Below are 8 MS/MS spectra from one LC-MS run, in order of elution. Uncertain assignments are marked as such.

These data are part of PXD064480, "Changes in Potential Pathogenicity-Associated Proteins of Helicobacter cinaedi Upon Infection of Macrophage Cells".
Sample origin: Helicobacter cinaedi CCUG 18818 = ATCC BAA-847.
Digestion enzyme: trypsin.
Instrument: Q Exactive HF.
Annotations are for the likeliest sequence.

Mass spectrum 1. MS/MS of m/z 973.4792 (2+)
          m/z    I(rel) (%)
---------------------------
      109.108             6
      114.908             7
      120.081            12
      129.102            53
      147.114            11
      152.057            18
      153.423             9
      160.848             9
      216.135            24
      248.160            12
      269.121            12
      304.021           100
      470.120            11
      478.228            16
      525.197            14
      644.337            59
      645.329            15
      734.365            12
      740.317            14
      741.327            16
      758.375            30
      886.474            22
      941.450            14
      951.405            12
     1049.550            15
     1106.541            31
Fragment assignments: 147.114 [y1], 248.160 [y2], 644.337 [y6], 758.375 [y7], 886.474 [y8], 1049.550 [y9], 1106.541 [y10], 734.365 [y13²⁺], 216.135 [b2], 478.228 [b4], 740.317 [b6], 129.102 [y1-H2O], 525.197 [int FDFD], 120.081 [imm F], 741.327 [b6 M+1]
Match: SKFDFDVGYKNPNNATK isolated at M+1 (confidence 0.99)
Formula: C87H129N23O28
Neutral mass: 1944.944 Da (M+1 peak)
Order not shown by the fragments: S1-K2, F3-D4, F5-D6, P12-A15

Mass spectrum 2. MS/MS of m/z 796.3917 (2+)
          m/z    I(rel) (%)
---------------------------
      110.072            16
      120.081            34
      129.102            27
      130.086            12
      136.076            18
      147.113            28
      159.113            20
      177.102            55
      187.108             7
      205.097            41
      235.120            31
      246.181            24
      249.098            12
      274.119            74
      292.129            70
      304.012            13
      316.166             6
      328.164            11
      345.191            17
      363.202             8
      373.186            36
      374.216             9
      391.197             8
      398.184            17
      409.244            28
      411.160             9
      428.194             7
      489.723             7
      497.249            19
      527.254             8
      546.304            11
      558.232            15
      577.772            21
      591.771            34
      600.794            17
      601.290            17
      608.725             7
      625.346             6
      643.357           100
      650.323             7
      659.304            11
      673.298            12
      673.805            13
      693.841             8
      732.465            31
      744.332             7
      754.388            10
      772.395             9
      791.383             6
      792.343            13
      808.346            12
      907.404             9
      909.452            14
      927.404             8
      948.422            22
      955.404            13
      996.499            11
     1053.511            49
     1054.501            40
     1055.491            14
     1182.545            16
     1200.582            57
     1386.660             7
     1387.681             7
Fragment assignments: 147.113 [y1], 246.181 [y2], 409.244 [y3], 546.304 [y4], 643.357 [y5], 772.395 [y6], 909.452 [y7], 996.499 [y8], 1053.511 [y9], 527.254 [y9²⁺], 1200.582 [y10], 600.794 [y10²⁺], 650.323 [y11²⁺], 1386.660 [y12], 693.841 [y12²⁺], 205.097 [b2], 292.129 [b3], 391.197 [b4], 948.422 [b9], 1182.545 [b11], 591.771 [b11²⁺], 673.298 [b12²⁺], 129.102 [y1-H2O], 130.086 [y1-NH3], 754.388 [y6-H2O], 274.119 [b3-H2O], 373.186 [b4-H2O], 177.102 [a2], 363.202 [a4], 159.113 [int SV-CO], 187.108 [int SV], 235.120 [int PH], 398.184 [int PHY], 411.160 [int GSHE], 497.249 [int PHYV], 110.072 [imm H], 120.081 [imm F], 136.076 [imm Y], 601.290 [y10²⁺ M+1], 673.805 [b12²⁺ M+1]
Match: GFSVFGSHEPHYVK isolated at M+1 (confidence 0.99)
Formula: C75H103N19O20
Protein: tRNA-specific 2-thiouridylase MnmA (mnmA, A0AAI8MPF5)
Neutral mass: 1590.769 Da (M+1 peak)
Order not shown by the fragments: G1-F2

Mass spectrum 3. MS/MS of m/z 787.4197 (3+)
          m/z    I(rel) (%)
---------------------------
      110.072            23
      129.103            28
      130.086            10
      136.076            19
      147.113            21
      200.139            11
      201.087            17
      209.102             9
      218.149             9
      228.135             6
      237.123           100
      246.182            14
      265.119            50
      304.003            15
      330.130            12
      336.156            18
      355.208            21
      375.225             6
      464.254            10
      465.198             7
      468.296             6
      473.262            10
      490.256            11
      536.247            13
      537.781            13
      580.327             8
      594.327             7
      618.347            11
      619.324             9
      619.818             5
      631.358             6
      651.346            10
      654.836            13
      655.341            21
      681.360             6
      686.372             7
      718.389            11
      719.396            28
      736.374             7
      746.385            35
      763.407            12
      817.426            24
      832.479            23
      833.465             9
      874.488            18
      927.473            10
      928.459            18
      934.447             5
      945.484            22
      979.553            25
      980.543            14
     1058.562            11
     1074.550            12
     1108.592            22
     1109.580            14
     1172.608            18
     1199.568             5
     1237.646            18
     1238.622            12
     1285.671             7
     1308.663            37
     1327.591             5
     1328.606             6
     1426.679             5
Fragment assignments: 147.113 [y1], 218.149 [y2], 355.208 [y3], 468.296 [y4], 631.358 [y5], 817.426 [y7], 945.484 [y8], 1058.562 [y9], 1172.608 [y10], 1285.671 [y11], 536.247 [b4], 746.385 [b6], 874.488 [b7], 473.262 [b8²⁺], 1074.550 [b9], 537.781 [b9²⁺], 594.327 [b10²⁺], 651.346 [b11²⁺], 129.103 [y1-H2O], 130.086 [y1-NH3], 200.139 [y2-H2O], 927.473 [y8-H2O], 928.459 [y8-NH3], 464.254 [b8-H2O²⁺], 763.407 [b13-NH3²⁺], 718.389 [a6], 110.072 [imm H], 136.076 [imm Y], 719.396 [a6 M+1]
Match: YRSEPLKAEINIQGEYIHAK isolated at M+1 (confidence 0.99)
Formula: C106H167N29O32
Protein: tRNA-specific 2-thiouridylase MnmA (mnmA, A0AAI8MPF5)
Neutral mass: 2359.237 Da (M+1 peak)
Order not shown by the fragments: Y1-E4, P5-L6, G14-E15

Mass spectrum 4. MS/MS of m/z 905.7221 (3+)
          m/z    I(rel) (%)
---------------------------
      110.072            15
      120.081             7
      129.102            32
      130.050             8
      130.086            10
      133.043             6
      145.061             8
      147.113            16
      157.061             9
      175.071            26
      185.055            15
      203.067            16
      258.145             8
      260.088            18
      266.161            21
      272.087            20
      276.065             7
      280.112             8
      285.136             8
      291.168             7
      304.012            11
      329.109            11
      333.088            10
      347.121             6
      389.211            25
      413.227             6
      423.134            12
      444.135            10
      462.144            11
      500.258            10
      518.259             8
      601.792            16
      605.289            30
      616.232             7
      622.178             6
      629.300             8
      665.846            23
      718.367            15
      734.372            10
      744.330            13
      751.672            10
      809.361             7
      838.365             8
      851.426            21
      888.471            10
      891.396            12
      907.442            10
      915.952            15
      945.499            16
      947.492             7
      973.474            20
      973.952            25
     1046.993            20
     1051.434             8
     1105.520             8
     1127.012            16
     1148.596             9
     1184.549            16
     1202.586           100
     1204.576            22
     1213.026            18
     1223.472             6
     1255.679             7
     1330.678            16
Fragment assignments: 147.113 [y1], 389.211 [y4], 518.259 [y5], 605.289 [y6], 718.367 [y7], 888.471 [y9], 945.499 [y10], 1105.520 [y11], 1202.586 [y12], 601.792 [y12²⁺], 1330.678 [y13], 665.846 [y13²⁺], 734.372 [y14²⁺], 851.426 [y16²⁺], 915.952 [y17²⁺], 973.474 [y18²⁺], 1046.993 [y19²⁺], 1127.012 [y20²⁺], 1213.026 [y22²⁺], 203.067 [b2], 347.121 [b4], 462.144 [b5], 622.178 [b6], 129.102 [y1-H2O], 130.086 [y1-NH3], 258.145 [y2-NH3], 907.442 [y17-NH3²⁺], 185.055 [b2-H2O], 272.087 [b3-H2O], 329.109 [b4-H2O], 444.135 [b5-H2O], 175.071 [a2], 145.061 [int SG], 260.088 [int SGD], 266.161 [int HK], 276.065 [int DC(cam)], 285.136 [int FH], 333.088 [int GDC(cam)], 413.227 [int FHK], 423.134 [int DC(cam)F], 110.072 [imm H], 120.081 [imm F], 133.043 [imm C(cam)]
Match: DSSGDC(cam)FDESFHKPC(cam)GGLLSEGGQK isolated at M+1 (confidence 0.99)
Formula: C112H168N32O43S2
Neutral mass: 2714.144 Da (M+1 peak)
Order not shown by the fragments: D1-S2, S10-F11, G17-L18, G22-Q24

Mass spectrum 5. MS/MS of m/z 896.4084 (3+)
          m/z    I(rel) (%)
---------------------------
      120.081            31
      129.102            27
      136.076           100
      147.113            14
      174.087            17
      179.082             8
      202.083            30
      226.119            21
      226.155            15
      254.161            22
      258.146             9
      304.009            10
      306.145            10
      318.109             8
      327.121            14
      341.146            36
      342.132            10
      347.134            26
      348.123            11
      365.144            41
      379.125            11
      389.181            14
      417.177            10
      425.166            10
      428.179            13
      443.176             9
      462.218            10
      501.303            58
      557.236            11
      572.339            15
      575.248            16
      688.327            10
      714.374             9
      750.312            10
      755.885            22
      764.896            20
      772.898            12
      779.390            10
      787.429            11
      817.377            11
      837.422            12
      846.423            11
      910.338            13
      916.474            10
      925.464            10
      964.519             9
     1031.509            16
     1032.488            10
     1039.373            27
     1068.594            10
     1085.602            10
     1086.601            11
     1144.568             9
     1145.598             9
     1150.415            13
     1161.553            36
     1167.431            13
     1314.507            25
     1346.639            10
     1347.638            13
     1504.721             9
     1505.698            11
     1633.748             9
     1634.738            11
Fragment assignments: 147.113 [y1], 501.303 [y4], 572.339 [y5], 787.429 [y7], 916.474 [y8], 1031.509 [y9], 1144.568 [y10], 1346.639 [y12], 1504.721 [y14], 1633.748 [y15], 817.377 [y15²⁺], 202.083 [b2], 365.144 [b3], 129.102 [y1-H2O], 258.146 [y2-H2O], 347.134 [b3-H2O], 348.123 [b3-NH3], 174.087 [a2], 226.119 [int PQ], 226.155 [int PK], 341.146 [int PQD], 389.181 [int YPQ], 428.179 [int PQDS], 575.248 [int PQDSF], 688.327 [int PQDSFI], 120.081 [imm F], 136.076 [imm Y], 1347.638 [y12 M+1], 1634.738 [y15 M+1]
Match: NSYPQDSFIESASDLDENTAPKEK isolated at M+2 (confidence 0.50); or NSYPQ(deam)DSFIESASDLDENTAPKEK isolated at M+1 (confidence 0.40)
Protein: RNA-binding protein KhpB N-terminal domain-containing protein (HCBAA847_1196, A0AAI8QH48)
Neutral mass: 2686.203 Da (M+2 peak)

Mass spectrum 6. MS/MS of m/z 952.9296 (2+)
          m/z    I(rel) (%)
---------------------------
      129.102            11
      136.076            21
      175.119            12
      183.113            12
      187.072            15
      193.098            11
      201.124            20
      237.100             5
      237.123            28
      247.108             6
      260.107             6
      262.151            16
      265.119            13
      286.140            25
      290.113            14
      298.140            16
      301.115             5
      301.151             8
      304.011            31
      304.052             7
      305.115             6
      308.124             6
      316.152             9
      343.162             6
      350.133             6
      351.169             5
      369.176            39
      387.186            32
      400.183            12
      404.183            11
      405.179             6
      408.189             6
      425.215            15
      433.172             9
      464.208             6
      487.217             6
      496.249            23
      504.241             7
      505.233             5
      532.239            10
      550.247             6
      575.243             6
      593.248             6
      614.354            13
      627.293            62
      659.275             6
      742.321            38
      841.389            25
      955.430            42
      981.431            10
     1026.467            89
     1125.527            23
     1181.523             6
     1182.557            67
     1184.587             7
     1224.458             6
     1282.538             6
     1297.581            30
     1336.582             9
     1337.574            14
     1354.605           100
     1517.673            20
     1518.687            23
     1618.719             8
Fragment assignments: 175.119 [y1], 262.151 [y2], 425.215 [y3], 496.249 [y4], 627.293 [y5], 742.321 [y6], 841.389 [y7], 955.430 [y8], 1026.467 [y9], 1125.527 [y10], 1182.557 [y11], 1297.581 [y12], 1354.605 [y13], 1517.673 [y14], 1618.719 [y15], 187.072 [b2], 286.140 [b3], 387.186 [b4], 550.247 [b5], 408.189 [y3-NH3], 1337.574 [y13-NH3], 369.176 [b4-H2O], 532.239 [b5-H2O], 183.113 [int VT-H2O], 201.124 [int VT], 237.123 [int TY-CO], 247.108 [int TY-H2O], 265.119 [int TY], 298.140 [int DVT-H2O], 316.152 [int DVT], 343.162 [int N(deam)GVA], 400.183 [int ANVD], 136.076 [imm Y], 1518.687 [y14 M+1]
Match: ADVTYGN(deam)GVANVDMAYSR isolated at M+1 (confidence 0.90)
Formula: C80H122N22O30S
Neutral mass: 1903.845 Da (M+1 peak)
Order not shown by the fragments: A1-D2

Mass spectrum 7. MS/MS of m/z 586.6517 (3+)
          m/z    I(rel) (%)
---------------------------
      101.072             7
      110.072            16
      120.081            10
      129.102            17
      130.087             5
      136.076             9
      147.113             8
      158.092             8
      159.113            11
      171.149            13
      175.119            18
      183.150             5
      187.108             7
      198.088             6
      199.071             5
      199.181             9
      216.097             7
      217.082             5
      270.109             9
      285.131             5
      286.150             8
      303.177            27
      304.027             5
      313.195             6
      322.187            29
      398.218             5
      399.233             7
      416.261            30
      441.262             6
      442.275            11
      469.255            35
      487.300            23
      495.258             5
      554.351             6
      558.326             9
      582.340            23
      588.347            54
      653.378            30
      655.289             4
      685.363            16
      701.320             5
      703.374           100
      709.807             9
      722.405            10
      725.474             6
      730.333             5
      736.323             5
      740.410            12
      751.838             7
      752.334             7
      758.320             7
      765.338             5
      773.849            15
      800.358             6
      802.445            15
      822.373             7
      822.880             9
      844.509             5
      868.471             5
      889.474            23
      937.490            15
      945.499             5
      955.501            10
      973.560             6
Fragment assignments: 175.119 [y1], 303.177 [y3], 416.261 [y4], 487.300 [y5], 588.347 [y6], 703.374 [y7], 802.445 [y8], 889.474 [y9], 322.187 [b3], 469.255 [b4], 582.340 [b5], 653.378 [b6], 740.410 [b7], 868.471 [b8], 955.501 [b9], 158.092 [y1-NH3], 286.150 [y3-NH3], 399.233 [y4-NH3], 685.363 [y7-H2O], 722.405 [b7-H2O], 937.490 [b9-H2O], 441.262 [a4], 159.113 [int SV-CO], 187.108 [int SV], 198.088 [int SQ-H2O], 199.071 [int DT-H2O], 216.097 [int SQ], 217.082 [int DT], 398.218 [int LHF], 101.072 [imm Q], 110.072 [imm H], 120.081 [imm F]
Match: ALHFLASQSVDTALGAR isolated at M+1 (confidence 0.99)
Formula: C77H125N23O24
Protein: Chaperone protein ClpB (clpB, A0AAI8MQ63)
Neutral mass: 1756.933 Da (M+1 peak)
Order not shown by the fragments: A1-H3, G15-A16

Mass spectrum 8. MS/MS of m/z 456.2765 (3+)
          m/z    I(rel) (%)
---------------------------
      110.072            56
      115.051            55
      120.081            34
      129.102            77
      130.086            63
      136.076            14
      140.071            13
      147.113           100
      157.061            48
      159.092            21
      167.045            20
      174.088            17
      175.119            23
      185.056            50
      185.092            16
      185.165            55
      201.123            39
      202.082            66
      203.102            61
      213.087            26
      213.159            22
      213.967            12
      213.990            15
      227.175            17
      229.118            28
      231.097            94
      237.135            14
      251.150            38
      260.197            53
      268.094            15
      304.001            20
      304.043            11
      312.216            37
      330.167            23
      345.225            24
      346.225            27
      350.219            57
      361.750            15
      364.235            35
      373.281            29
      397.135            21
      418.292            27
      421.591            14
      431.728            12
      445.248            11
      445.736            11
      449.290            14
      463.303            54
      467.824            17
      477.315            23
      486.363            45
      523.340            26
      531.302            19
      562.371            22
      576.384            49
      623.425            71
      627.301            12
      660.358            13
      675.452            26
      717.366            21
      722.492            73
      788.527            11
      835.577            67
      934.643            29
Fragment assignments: 147.113 [y1], 260.197 [y2], 373.281 [y3], 486.363 [y4], 623.425 [y5], 312.216 [y5²⁺], 722.492 [y6], 361.750 [y6²⁺], 835.577 [y7], 418.292 [y7²⁺], 934.643 [y8], 467.824 [y8²⁺], 202.082 [b2], 129.102 [y1-H2O], 130.086 [y1-NH3], 523.340 [y9-H2O²⁺], 185.056 [b2-NH3], 627.301 [b6-NH3], 431.728 [b8-H2O²⁺], 174.088 [a2], 185.165 [int VL-CO], 201.123 [int EV-CO], 203.102 [int TE-CO], 213.087 [int TE-H2O], 213.159 [int VL], 227.175 [int LI], 229.118 [int EV], 231.097 [int TE], 237.135 [int VH], 251.150 [int HL], 330.167 [int TEV], 350.219 [int LVH], 364.235 [int HLI], 449.290 [int VLVH], 463.303 [int LVHL], 477.315 [int HLII], 110.072 [imm H]
Match: SNTEVLVHLIIK isolated at M+1 (confidence 0.99)
Formula: C62H108N16O18
Protein: Arginine decarboxylase (speA, A0AAI8QI58)
Neutral mass: 1365.808 Da (M+1 peak)
Order not shown by the fragments: S1-N2, T3-E4